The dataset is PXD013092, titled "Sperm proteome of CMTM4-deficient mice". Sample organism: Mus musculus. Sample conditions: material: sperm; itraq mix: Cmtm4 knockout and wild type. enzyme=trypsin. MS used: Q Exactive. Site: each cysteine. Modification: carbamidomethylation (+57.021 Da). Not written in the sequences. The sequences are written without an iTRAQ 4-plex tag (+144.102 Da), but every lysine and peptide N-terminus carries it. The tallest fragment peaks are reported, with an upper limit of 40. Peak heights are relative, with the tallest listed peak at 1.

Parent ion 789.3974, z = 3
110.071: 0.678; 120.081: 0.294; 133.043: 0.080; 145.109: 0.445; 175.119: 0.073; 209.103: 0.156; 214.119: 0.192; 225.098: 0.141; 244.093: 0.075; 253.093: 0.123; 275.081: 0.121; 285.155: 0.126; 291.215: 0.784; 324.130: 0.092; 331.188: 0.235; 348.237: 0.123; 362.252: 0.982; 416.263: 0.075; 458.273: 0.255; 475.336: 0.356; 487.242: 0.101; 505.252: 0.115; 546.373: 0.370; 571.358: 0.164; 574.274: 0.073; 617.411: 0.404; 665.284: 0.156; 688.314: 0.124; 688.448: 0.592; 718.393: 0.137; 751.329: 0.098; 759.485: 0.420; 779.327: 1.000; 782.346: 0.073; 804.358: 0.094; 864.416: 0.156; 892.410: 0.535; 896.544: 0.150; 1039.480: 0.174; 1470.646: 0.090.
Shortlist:
  WSSCNIFSTQDHAAAAIAK	99%
Chemical formula: C98[13C]6H160N28[15N]2O31S | Explained intensity: 89% | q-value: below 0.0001
Interpreted peaks: 291.22 -> y1 | 362.25 -> y2 | 475.34 -> y3 | 546.37 -> y4 | 617.41 -> y5 | 688.45 -> y6 | 759.49 -> y7 | 896.54 -> y8 | 331.19 -> b1 | 505.25 -> b3 | 665.28 -> b4 | 779.33 -> b5 | 892.41 -> b6 | 1039.48 -> b7 | 1470.65 -> b11 | 804.36 -> b12²⁺ | 487.24 -> b3-H2O | 751.33 -> a5 | 864.42 -> a6 | 209.10 -> int(HA) | 214.12 -> int(AAA) | 225.10 -> int(DH-CO) | 244.09 -> int(QD) | 253.09 -> int(DH) | 275.08 -> int(CN) | 285.16 -> int(AAAA) | 324.13 -> int(DHA) | 110.07 -> imm H | 120.08 -> imm F | 133.04 -> imm C(cam) | 145.11 -> whole tag